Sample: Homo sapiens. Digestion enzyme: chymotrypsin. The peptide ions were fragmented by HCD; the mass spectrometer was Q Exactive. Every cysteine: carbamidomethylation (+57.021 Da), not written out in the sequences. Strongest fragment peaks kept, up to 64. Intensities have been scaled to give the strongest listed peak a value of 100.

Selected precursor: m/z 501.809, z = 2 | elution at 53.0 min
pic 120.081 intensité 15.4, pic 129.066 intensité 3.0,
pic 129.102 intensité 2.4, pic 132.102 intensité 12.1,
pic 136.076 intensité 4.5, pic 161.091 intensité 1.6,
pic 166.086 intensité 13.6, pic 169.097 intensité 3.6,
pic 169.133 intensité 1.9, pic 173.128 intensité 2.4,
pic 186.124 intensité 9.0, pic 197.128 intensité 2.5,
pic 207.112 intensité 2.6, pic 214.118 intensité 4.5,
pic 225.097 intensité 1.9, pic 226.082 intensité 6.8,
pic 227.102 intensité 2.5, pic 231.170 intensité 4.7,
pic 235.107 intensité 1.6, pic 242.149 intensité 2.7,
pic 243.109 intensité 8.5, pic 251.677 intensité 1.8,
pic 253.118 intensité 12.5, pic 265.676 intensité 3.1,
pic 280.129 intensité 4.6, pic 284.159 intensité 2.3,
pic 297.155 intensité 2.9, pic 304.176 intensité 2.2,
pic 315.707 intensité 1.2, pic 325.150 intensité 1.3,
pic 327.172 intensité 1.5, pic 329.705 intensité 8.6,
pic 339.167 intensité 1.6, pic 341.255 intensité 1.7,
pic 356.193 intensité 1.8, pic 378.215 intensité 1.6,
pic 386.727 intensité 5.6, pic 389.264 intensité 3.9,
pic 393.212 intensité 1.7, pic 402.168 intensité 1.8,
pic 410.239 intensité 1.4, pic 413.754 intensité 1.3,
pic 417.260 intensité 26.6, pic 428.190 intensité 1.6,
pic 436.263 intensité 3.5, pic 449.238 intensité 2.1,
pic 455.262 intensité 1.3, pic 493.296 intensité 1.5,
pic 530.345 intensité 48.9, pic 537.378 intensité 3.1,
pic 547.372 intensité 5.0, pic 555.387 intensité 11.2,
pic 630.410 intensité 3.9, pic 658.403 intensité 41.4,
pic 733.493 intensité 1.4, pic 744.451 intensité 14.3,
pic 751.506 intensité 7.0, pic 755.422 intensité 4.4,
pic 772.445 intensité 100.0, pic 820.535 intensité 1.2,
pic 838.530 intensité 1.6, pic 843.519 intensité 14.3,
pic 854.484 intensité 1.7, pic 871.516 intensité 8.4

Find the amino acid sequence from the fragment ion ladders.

A precursor at m/z 501.809 with charge 2+ means a neutral mass of 1001.603 Da.

The b series is read from the N-terminus and starts from a proton (1.007):
b2 304.176: +303.169 = possibly F + R (order not shown)
b3 417.260: +113.084 = L/I
b4 530.345: +113.085 = L/I
b5 658.403: +128.058 = Q
b6 772.445: +114.042 = N
b7 871.516: +99.071 = V
What remains between the final b ion and the whole peptide (MH+, less water)? 113.08 = L/I

Sequence with mass gaps: [303.169 Da]LLQNVL. Each L may be isoleucine.

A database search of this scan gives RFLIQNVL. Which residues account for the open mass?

The gap of 303.169 is RF, calculated 303.170.
Total: 1001.602 Da calculated, 1001.603 Da from the precursor.

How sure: very strong
What each peak is:
m/z 120.081: F immonium
m/z 132.102: y1
m/z 186.124: int. NV-CO
m/z 214.118: int. NV
m/z 231.170: y2
m/z 242.149: int. IQ
m/z 243.109: int. QN
m/z 265.676: b4^2
m/z 304.176: b2
m/z 329.705: b5^2
m/z 356.193: int. IQN
m/z 378.215: b6-NH3^2
m/z 386.727: b6^2
m/z 389.264: a3
m/z 417.260: b3
m/z 436.263: b7^2
m/z 455.262: y4-H2O
m/z 493.296: precursor-NH3^2
m/z 530.345: b4
m/z 630.410: a5
m/z 658.403: b5
m/z 744.451: a6
m/z 755.422: b6-NH3
m/z 772.445: b6
m/z 843.519: a7
m/z 854.484: b7-NH3
m/z 871.516: b7